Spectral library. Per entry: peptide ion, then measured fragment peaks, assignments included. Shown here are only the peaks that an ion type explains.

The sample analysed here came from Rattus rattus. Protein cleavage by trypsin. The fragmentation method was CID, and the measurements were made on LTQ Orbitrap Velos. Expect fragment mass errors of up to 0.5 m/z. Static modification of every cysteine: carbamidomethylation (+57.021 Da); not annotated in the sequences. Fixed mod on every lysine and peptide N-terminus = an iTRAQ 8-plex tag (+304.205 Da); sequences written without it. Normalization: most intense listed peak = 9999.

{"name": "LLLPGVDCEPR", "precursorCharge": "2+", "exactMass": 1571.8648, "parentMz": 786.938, "peak_list": [[929.49, 9999, "y8+"], [644.52, 4504, "b3+"], [531.41, 4025, "b2+"], [930.50, 3669, "y8+ M+1"], [1155.64, 3669, "y10+"], [418.38, 3510, "b1+"], [1042.58, 2732, "y9+"], [561.28, 2644, "y4+"], [1156.61, 1599, "y10+ M+1"], [1012.72, 1594, "b7+"], [1043.60, 1274, "y9+ M+1"], [272.27, 973, "y2+"], [645.61, 832, "b3+ M+1"], [1301.69, 821, "b9+"], [616.55, 805, "a3+"], [1302.66, 684, "b9+ M+1"], [1013.84, 682, "b7+ M+1"], [832.52, 639, "y7+"], [562.32, 558, "y4+ M+1"], [532.42, 526, "b2+ M+1"], [503.45, 517, "a2+"], [390.40, 460, "a1+"], [419.38, 387, "b1+ M+1"], [897.68, 250, "b6+"], [833.62, 236, "y7+ M+1"]]}
Reliability: 99%

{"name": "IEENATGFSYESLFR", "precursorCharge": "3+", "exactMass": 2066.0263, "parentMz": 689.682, "peak_list": [[901.56, 9999, "y7+"], [864.77, 9262, "b13-H2O++"], [651.42, 8891, "y5+"], [814.48, 8241, "y6+"], [522.34, 7504, "y4+"], [1019.61, 7167, "b7+"], [501.46, 6225, "b7-H2O++"], [322.30, 5546, "y2+"], [861.55, 5351, "b5+"], [773.68, 4321, "b11++"], [808.20, 4292, "b12-H2O++"], [902.51, 4155, "y7+ M+1"], [418.33, 3879, "b1+"], [815.49, 3801, "y6+ M+1"], [816.87, 3398, "b12++"], [435.37, 3203, "y3+"], [790.40, 3071, "b4+"], [962.59, 3032, "b6+"], [652.41, 2822, "y5+ M+1"], [1105.58, 2746, "y9+"], [604.04, 2727, "y10++"], [451.39, 2715, "y7++"], [583.98, 2700, "b8++"], [627.29, 2685, "b9++"], [946.95, 2536, "b14++"], [547.38, 2394, "b2+"], [700.14, 2313, "b10-H2O++"], [1048.53, 2279, "y8+"], [1166.64, 2247, "b8+"], [1020.61, 2243, "b7+ M+1"], [1106.62, 1959, "y9+ M+1"], [524.85, 1824, "y8++"], [523.35, 1795, "y4+ M+1"], [862.55, 1632, "b5+ M+1"], [764.65, 1622, "b11-H2O++"], [1049.58, 1368, "y8+ M+1"], [1235.65, 1267, "b9-H2O+"], [791.49, 1260, "b4+ M+1"], [1167.64, 1182, "b8+ M+1"], [963.59, 1098, "b6+ M+1"], [1206.68, 1061, "y10+"], [1253.66, 992, "b9+"], [1207.60, 886, "y10+ M+1"], [436.40, 831, "y3+ M+1"], [510.43, 829, "b7++"], [548.43, 814, "b2+ M+1"], [709.05, 793, "b10++"], [515.92, 715, "y8-H2O++"], [944.64, 703, "b6-H2O+"], [553.52, 685, "y9++"], [1254.73, 557, "b9+ M+1"], [833.58, 552, "a5+"], [419.43, 540, "b1+ M+1"], [843.54, 535, "b5-H2O+"]]}
Reliability: 99%